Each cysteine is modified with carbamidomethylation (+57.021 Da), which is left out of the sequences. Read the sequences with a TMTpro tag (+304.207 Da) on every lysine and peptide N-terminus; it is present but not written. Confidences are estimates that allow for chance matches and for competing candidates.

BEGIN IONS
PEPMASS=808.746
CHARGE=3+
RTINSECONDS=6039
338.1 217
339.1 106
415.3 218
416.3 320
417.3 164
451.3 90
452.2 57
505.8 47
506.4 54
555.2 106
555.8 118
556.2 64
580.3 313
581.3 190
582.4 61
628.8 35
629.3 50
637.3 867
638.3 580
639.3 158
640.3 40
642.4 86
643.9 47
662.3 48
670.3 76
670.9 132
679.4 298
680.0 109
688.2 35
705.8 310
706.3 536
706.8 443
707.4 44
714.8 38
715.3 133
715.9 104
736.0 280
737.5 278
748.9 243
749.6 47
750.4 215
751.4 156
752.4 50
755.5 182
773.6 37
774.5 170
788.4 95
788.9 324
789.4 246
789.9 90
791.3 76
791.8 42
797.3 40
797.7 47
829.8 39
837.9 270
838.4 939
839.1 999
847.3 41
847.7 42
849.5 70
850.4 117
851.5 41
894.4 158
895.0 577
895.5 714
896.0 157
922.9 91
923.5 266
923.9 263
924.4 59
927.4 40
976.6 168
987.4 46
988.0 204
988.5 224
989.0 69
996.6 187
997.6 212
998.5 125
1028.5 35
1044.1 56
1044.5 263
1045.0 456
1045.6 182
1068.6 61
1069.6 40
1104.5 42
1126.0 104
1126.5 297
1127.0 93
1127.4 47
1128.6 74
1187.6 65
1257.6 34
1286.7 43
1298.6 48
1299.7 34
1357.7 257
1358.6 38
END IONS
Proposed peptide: YDSADATVETAFVLGELYR
Conf.: high, 99%
Mods: only the fixed ones
Theoretical neutral mass: 2423.2181 Da
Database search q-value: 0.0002
Protein match: Tellurium resistance protein TerA (KY5_0837c, A0A291Q2Z3)
Protein's organism: Streptomyces formicae
Identified fragments:
338.1 y2
451.3 y3
555.2 a2
580.3 y4
628.8 b9++
637.3 y5
642.4 a3
679.4 b10++
705.8 b11-H2O++
715.3 b11++
749.6 y13++
750.4 y6
788.4 b12++
837.9 b13++
849.5 y7
894.4 b14++
923.5 b15++
927.4 b6
988.0 b16++
996.6 y8
1028.5 b7
1044.1 b17++
1126.0 b18++
1357.7 b10
1358.6 b10 13C

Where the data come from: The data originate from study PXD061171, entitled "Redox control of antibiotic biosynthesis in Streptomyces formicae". The sample under study is from Streptomyces formicae. Experimental condition: material: whole-cell biomass; medium: SFM agar; time: 5 days growth. Proteolytic enzyme: trypsin. Instrument used: Orbitrap Eclipse. Fragmentation used: CID. Fragment masses are of low resolution, good to about 0.5 m/z.